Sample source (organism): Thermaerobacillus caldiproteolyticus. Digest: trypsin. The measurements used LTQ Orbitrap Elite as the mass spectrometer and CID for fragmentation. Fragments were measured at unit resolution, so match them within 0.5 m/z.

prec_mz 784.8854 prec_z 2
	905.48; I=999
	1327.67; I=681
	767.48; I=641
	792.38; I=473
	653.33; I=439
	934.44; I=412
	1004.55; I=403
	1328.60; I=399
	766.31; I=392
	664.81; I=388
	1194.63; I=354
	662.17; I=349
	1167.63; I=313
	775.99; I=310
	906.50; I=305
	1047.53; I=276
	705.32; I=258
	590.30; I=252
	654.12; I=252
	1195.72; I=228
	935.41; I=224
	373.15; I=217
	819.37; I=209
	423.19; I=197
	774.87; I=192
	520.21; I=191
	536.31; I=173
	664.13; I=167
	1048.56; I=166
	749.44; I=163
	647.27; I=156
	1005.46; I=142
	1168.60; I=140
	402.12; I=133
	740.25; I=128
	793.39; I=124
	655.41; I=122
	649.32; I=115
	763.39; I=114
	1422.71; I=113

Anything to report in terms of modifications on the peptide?
Yes, the peptide carries carbamidomethylation on C3.

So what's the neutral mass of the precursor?
1567.756 Da, which is the difference m/z − 1.00728 multiplied by 2.

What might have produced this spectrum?
LQC(cam)YVLSDSEQVK
Chance of being right: 0.99

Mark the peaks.
402.12: b3, 590.30: y5, 647.27: b5-NH3, 655.41: y11-H2O 2+, 664.81: y11 2+, 705.32: y6, 749.44: a6, 775.99: prec-H2O 2+, 792.38: y7, 793.39: y7 iso1, 905.48: y8, 906.50: y8 iso1, 1004.55: y9, 1005.46: y9 iso1, 1167.63: y10, 1168.60: y10 iso1, 1327.67: y11, 1328.60: y11 iso1, 1422.71: b12

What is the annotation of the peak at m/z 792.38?
m/z 792.38 is y7: the last 7 residues (SDSEQVK), charge 1+.

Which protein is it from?
Acyl-CoA thioester hydrolase (HNR31_002607, A0A7W0BZ93), residues 128 to 140.